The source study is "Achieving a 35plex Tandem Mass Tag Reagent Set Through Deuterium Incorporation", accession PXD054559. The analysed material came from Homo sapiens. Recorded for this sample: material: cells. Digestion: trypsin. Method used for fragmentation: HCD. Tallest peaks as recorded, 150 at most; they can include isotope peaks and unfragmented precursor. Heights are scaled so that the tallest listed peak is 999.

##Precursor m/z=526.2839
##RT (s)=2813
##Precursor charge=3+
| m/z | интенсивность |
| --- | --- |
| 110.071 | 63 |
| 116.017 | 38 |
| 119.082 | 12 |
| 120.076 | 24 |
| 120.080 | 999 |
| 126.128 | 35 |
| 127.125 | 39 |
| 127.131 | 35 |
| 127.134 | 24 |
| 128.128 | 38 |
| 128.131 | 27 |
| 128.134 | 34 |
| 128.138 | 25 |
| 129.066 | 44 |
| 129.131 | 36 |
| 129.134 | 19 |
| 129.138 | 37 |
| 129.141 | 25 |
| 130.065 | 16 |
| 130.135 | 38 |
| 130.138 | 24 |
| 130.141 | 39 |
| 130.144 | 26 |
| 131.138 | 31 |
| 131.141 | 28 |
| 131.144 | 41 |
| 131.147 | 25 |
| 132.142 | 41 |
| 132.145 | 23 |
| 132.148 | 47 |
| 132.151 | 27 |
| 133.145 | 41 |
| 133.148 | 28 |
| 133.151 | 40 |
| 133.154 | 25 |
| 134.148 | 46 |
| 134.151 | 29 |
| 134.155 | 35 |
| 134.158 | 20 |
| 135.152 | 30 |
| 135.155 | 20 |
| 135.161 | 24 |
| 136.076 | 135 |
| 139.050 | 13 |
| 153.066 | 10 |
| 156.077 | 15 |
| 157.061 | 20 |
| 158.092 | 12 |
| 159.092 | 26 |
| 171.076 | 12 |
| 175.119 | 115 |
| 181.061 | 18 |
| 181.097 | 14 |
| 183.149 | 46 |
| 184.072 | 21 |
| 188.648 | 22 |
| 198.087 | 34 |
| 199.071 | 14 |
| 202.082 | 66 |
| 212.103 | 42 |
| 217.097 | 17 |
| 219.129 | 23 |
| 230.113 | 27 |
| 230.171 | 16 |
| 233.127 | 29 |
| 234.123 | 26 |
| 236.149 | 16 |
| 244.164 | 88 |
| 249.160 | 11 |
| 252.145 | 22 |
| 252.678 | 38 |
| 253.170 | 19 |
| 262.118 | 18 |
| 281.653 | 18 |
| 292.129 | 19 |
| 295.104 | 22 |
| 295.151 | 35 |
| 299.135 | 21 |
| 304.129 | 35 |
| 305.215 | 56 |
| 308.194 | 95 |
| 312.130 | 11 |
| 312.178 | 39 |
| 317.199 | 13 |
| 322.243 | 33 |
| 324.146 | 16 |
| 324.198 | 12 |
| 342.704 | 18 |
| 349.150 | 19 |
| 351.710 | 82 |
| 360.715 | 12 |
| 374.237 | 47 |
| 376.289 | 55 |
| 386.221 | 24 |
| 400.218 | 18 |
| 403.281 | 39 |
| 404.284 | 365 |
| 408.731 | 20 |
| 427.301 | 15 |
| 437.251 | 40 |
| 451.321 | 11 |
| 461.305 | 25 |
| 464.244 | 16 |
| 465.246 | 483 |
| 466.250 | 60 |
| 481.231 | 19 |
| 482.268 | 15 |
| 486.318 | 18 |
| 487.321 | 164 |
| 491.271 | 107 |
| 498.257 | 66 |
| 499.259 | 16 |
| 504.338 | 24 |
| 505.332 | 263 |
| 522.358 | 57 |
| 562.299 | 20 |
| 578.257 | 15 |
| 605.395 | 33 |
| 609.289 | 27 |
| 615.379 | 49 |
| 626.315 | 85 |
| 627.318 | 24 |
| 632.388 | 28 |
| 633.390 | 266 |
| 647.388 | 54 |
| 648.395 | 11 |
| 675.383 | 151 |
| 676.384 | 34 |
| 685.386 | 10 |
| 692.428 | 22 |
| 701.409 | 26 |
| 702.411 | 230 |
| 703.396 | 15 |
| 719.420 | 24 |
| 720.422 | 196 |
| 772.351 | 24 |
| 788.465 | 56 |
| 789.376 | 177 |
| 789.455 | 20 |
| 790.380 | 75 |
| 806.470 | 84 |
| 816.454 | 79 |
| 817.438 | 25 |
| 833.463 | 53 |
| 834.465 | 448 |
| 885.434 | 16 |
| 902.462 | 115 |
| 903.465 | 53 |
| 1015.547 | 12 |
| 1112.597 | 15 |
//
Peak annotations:
175.119 y1 +R
312.178 y2 +H
498.257 y3 +W
626.315 y4 +Q
789.376 y5 +Y
902.462 y6 +L
1015.547 y7 +L
1112.597 y8 +P
465.246 b1 +[TMTpro]-C[Carbamidomethyl]
562.299 b2 +P
675.383 b3 +L
788.465 b4 +L
158.092 y1-NH3
295.151 y2-NH3
481.231 y3-NH3
609.289 y4-NH3
772.351 y5-NH3
885.434 y6-NH3
437.251 a1
647.388 a3
110.071 imm(H)
136.076 imm(Y)
159.092 imm(W)
305.215 tag ion
126.128 reporter
127.125 reporter
127.131 reporter
127.134 reporter
128.128 reporter
128.131 reporter
128.134 reporter
128.138 reporter
129.131 reporter
129.134 reporter
129.138 reporter
129.141 reporter
130.135 reporter
130.138 reporter
130.141 reporter
130.144 reporter
131.138 reporter
131.141 reporter
131.144 reporter
131.147 reporter
132.142 reporter
132.145 reporter
132.148 reporter
132.151 reporter
133.145 reporter
133.148 reporter
133.151 reporter
133.154 reporter
134.148 reporter
134.151 reporter
134.155 reporter
134.158 reporter
135.152 reporter
135.155 reporter
135.161 reporter
466.250 b1 isotope
499.259 y3 isotope
627.318 y4 isotope
648.395 a3 isotope
676.384 b3 isotope
790.380 y5 isotope
903.465 y6 isotope
Matches:
- [TMTpro]-C[Carbamidomethyl]PLLYQWHR: 0.99
Modified residues: a TMTpro tag on the N-terminus and carbamidomethylation on C1; Formula: C67[13C]7H110N18[15N]2O16S; Precursor error: -0.4 ppm; Explained intensity: 38%; Cleavages seen: 8 of 8; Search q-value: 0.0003; Protein: LanC-like protein 2 (LANCL2, Q9NS86); Protein's organism: Homo sapiens; Measured neutral mass: 1575.830 Da